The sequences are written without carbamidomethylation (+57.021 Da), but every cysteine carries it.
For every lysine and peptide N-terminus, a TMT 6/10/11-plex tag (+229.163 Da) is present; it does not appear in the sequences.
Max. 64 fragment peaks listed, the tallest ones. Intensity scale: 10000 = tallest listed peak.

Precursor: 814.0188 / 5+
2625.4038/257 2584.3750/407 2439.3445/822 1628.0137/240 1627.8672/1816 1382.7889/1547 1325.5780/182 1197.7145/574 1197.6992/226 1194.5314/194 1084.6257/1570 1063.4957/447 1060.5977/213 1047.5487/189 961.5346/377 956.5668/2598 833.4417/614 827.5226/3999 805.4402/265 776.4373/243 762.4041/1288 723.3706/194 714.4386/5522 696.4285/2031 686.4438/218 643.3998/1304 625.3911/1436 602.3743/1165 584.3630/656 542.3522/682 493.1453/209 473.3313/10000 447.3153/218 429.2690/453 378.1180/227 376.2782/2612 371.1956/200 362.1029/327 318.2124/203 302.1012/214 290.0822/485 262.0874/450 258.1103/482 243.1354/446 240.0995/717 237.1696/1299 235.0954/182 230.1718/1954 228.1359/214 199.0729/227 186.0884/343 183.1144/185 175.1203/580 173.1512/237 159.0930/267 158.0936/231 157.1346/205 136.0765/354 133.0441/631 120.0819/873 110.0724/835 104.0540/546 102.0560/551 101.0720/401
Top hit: AGALTAIEQLNANGGAGGNKFEVVMMDDACEPK (confidence 0.99)
Molecular formula: C165[13C]12H288N43[15N]3O56S3 | Calculated monoisotopic mass: 4065.0578 Da | Mass error: -0.0 ppm | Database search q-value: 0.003 | Protein match: ABC-type transporter, periplasmic component: HAAT family (livK1, Q0K8G3) | Organism: Cupriavidus necator
Peak identities:
m/z 473.33: y2
m/z 714.44: b6
m/z 827.52: b7
m/z 376.28: y1
m/z 956.57: b8
m/z 696.43: b6-18
m/z 230.17: intact tag
m/z 1084.63: b9
m/z 1382.79: b12
m/z 625.39: b5-18
m/z 643.40: b5
m/z 237.17: y2^2
m/z 762.40: y4
m/z 602.37: y3
m/z 120.08: immonium F
m/z 240.10: int. EQ-18
m/z 542.35: b4
m/z 584.36: y3-18
m/z 133.04: immonium C(cam)
m/z 833.44: y5
m/z 102.06: immonium E
m/z 104.05: immonium M
m/z 290.08: int. CE
m/z 258.11: int. EQ
m/z 429.27: b3
m/z 262.09: int. CE-28
m/z 1063.50: y7
m/z 243.14: int. IE
m/z 101.07: immonium Q
m/z 186.09: int. NA
m/z 362.10: int. MDD
m/z 2625.40: b23-17
m/z 158.09: int. NA-28
m/z 378.12: int. MMD
m/z 1197.70: b10
m/z 686.44: a6
m/z 228.14: int. LN
m/z 302.10: int. DDA
m/z 493.15: int. MMDD
m/z 371.20: int. IEQ
m/z 1194.53: y8
m/z 1325.58: y9

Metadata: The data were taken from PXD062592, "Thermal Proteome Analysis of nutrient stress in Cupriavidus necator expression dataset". The biological material was derived from Cupriavidus necator H16. Conditions of this sample: strain: H16; material: cells. The sample was digested using trypsin. The measurements were made on Q Exactive. Where isotope peaks gave a fragment's charge, it was converted to its singly charged m/z.